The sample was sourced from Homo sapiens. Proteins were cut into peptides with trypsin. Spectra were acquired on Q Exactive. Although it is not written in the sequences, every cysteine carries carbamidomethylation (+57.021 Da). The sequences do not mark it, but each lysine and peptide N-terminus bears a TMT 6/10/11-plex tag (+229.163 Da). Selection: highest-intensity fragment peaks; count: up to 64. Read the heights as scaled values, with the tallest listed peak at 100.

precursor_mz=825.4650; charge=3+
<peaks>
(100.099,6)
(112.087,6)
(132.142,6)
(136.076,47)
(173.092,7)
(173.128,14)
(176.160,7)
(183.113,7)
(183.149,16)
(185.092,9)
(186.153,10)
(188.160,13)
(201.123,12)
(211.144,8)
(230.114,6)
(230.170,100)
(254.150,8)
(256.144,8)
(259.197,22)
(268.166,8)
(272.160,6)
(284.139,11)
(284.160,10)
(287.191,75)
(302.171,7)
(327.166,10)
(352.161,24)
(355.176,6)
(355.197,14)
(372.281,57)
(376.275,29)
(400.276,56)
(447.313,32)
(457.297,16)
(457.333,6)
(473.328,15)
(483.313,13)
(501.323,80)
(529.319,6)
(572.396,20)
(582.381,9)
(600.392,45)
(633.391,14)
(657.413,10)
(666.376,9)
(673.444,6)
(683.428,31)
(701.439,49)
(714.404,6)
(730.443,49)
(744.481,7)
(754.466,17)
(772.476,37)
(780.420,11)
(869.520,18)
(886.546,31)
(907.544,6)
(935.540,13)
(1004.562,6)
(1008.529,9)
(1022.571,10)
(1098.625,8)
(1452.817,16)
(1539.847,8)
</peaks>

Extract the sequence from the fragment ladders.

Precursor (3+) at m/z 825.4650: neutral mass 2473.373 Da.

With water plus a proton (19.018) as the starting point, the y ladder from the C-terminus reads:
y1 376.275: +357.257 = K(+229.16)
y2 447.313: +71.038 = A
y3 633.391: +186.078 = W
y4 730.443: +97.052 = P
y5 886.546: +156.103 = R
y7 1098.625: +212.079 = a gap (could be D + P, in either order)
y(n) 1452.817: +354.192 = unidentified residues
y(n) 1539.847: +87.030 = S
How far from the last y ion to MH+? 934.53 = unidentified residues

b series, read from the N-terminus, starting from a proton (1.007):
b1 287.191: +286.184 = G with the terminal +229.16
b2 400.276: +113.085 = L/I
b3 501.323: +101.047 = T
b4 600.392: +99.069 = V
b5 701.439: +101.047 = T
b6 772.476: +71.037 = A
b7 935.540: +163.064 = Y
b8 1022.571: +87.031 = S

That gives GLTVTAYS[gap 354.192][gap 212.079]RPWAK; these steps do not settle the rest. Each L may be isoleucine.

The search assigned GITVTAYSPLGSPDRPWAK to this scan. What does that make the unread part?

Gap 354.192 -> PLGS (354.190)
Gap 212.079 -> PD (212.080)
Its calculated mass is 2473.373 Da, and the precursor gives 2473.373.

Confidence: 99%
Ion assignments: y1 +K 376.275, y2 +A 447.313, y3 +W 633.391, y4 +P 730.443, y5 +R 886.546, y7 +PD 1098.625, y11 1452.817, y12 +S 1539.847, b1 +G 287.191, b2 +I 400.276, b3 +T 501.323, b4 +V 600.392, b5 +T 701.439, b6 +A 772.476, b7 +Y 935.540, b8 +S 1022.571, y5-NH3 869.520, b3-H2O 483.313, b4-H2O 582.381, b5-H2O 683.428, b6-H2O 754.466, b8-H2O 1004.562, a1 259.197, a2 372.281, a3 473.328, a4 572.396, a5 673.444, a6 744.481, a7 907.544, internal TA 173.092, internal TV-CO 173.128, internal TV-H2O 183.113, internal PL-CO 183.149, internal SP 185.092, internal TV 201.123, internal PL 211.144, internal VTA-H2O 254.150, internal PW-CO 256.144, internal PLG 268.166, internal VTA 272.160, internal PW 284.139, internal TVT-H2O 284.160, internal TVT 302.171, internal PWA 355.176, internal SPLG 355.197, immonium R-NH3 112.087, immonium Y 136.076, tag ion 230.170